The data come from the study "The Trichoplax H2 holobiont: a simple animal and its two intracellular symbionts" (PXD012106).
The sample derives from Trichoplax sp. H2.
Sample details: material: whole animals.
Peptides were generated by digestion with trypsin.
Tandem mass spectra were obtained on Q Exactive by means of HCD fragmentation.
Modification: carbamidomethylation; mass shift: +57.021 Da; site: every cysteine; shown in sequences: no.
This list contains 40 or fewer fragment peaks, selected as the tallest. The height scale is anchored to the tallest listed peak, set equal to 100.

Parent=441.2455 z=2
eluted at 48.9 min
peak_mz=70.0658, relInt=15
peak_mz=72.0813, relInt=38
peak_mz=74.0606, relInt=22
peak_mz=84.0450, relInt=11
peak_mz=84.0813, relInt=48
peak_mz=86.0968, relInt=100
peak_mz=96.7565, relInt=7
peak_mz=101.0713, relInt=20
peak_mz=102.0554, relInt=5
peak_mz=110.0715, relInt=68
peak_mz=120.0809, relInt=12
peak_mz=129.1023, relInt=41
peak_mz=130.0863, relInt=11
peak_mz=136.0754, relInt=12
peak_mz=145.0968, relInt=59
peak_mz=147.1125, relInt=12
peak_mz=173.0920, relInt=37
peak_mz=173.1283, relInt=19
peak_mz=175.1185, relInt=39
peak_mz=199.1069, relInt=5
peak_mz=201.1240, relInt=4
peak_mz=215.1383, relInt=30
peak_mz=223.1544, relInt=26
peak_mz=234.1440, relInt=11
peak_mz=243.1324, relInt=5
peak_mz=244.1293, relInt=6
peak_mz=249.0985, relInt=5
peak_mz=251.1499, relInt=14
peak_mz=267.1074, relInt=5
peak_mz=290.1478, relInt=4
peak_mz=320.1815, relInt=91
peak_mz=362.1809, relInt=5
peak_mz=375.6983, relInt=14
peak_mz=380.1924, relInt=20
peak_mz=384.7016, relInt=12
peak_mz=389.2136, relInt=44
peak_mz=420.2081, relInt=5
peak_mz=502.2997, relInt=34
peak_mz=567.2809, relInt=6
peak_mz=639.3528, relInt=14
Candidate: LEHIVDR
Confidence in the match: 99%
Mods: none | Monoisotopic mass: 880.4767 Da | Explained intensity: 62% | Protein match: ERAP1-like C-terminal domain-containing protein (TRIADDRAFT_55462, B3RUY9) | Stretches of unproven order: none
Peaks accounted for: 175.12 y1 | 290.15 y2 | 389.21 y3 | 502.30 y4 | 639.35 y5 | 320.18 y5^2 | 384.70 y6^2 | 243.13 b2 | 380.19 b3 | 375.70 y6-H2O^2 | 362.18 b3-H2O | 215.14 a2 | 223.15 int(HI-CO) | 249.10 int(EH-H2O) | 251.15 int(HI) | 267.11 int(EH) | 72.08 imm. V | 84.05 imm. E-H2O | 86.10 imm. L/I | 102.06 imm. E | 110.07 imm. H